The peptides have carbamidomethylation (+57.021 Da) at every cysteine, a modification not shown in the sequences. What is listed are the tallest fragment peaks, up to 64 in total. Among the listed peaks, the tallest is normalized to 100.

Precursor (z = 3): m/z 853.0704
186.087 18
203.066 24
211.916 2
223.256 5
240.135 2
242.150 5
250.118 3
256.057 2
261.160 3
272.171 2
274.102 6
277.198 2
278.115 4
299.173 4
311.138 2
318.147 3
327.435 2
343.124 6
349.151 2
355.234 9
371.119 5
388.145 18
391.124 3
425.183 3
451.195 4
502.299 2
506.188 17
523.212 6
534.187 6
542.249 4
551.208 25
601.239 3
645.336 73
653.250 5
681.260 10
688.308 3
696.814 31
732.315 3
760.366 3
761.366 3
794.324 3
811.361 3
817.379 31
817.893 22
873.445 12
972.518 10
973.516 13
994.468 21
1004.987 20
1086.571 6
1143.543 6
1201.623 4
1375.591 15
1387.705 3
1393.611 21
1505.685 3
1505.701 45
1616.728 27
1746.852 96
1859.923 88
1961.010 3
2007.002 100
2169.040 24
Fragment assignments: 994.468 (y8), 696.814 (y12^2+), 1505.701 (y13), 817.379 (y14^2+), 1746.852 (y15), 1859.923 (y16), 2007.002 (y17), 203.066 (b2), 274.102 (b3), 388.145 (b4), 551.208 (b5), 811.361 (b7), 1375.591 (y12-NH3), 1616.728 (y14-NH3), 371.119 (b4-NH3), 534.187 (b5-NH3), 681.260 (b6-NH3), 794.324 (b7-NH3), 523.212 (a5), 186.087 (internal AN), 242.150 (internal IQ), 250.118 (internal NY-CO), 261.160 (internal FL), 278.115 (internal NY), 311.138 (internal YF), 349.151 (internal ANY), 355.234 (internal LIQ), 425.183 (internal NYF), 502.299 (internal FLIQ)
Sequence: SDANYFLIQLPEGDNSAEFRDR
Assignment confidence: 0.90
Modifications: none
Calculated mass: 2556.1881 Da
Precursor error: +0.5 ppm
Bond coverage: 10 of 21
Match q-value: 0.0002
Protein's organism: Nitrososphaera viennensis
Precursor neutral mass: 2556.189 Da
Order taken from the database: S1-D2, P11-D14, N15-R22

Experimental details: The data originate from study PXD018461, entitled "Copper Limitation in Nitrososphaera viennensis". Sample species: Nitrososphaera viennensis EN76. Peptides were generated by digestion with trypsin. The measurements were made on Q Exactive Plus. Multiply charged fragments may be listed at their singly charged m/z, since the data were charge-deconvoluted.